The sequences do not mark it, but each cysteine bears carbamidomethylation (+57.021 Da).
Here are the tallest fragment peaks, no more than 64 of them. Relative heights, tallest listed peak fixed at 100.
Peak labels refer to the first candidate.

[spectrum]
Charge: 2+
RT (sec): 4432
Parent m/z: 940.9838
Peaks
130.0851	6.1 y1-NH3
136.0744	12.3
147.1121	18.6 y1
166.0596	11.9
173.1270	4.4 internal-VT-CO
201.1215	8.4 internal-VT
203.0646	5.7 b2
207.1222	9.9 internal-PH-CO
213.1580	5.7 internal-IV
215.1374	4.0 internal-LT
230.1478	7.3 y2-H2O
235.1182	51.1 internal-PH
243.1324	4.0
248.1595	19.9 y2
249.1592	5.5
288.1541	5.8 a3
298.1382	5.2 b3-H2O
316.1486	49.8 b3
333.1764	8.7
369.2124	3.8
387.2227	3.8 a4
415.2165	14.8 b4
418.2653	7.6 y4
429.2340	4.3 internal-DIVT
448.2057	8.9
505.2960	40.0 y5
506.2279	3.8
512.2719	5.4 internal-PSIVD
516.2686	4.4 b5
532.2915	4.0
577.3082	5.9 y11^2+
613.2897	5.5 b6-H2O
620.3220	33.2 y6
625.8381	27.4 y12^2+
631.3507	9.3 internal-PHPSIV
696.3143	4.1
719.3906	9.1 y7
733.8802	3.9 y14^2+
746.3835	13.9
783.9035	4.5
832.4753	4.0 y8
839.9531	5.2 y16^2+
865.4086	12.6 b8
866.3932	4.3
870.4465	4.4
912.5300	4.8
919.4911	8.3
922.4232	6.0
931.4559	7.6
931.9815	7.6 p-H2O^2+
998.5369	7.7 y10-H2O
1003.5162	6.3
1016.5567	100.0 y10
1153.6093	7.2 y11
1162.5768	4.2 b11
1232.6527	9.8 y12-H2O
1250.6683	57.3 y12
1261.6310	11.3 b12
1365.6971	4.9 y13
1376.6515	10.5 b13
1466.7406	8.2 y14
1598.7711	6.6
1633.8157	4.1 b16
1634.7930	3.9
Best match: SDIVTDPHPSIVDSGLTK
Confidence in the match: firm
Close rivals: none found
Explained intensity: 82% | Backbone bonds with an ion: 14 of 17 | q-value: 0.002 | Precursor neutral mass: 1879.953 Da

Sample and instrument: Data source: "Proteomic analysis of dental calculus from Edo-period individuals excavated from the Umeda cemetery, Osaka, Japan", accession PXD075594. Sample conditions: organism: Homo sapiens; material: dental calculus (archaeological). Cleaved with trypsin. Fragment spectra were generated by HCD and measured on Q Exactive Plus.